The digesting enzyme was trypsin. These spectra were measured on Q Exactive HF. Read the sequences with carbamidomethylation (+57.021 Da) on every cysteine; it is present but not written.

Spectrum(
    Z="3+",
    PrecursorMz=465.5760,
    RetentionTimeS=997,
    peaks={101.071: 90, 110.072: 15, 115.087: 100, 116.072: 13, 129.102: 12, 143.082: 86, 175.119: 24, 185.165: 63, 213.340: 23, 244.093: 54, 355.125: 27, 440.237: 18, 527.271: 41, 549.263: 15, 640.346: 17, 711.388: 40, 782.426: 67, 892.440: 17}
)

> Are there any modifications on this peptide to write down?
No reportable modification.

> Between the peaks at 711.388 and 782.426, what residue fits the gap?
Taking the difference yields 71.038, in agreement with alanine (A), residue mass 71.037.

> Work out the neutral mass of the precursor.
By the relation M = (m/z − 1.00728) × 3, M is 1393.706 Da.

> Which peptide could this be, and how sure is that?
AAQDQVAALSHQR (99%)

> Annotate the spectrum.
imm. Q = 101.071; imm. H = 110.072; a2+ = 115.087; b2+ = 143.082; y1+ = 175.119; internal-QD = 244.093; y3+ = 440.237; y4+ = 527.271; y5+ = 640.346; y6+ = 711.388; y7+ = 782.426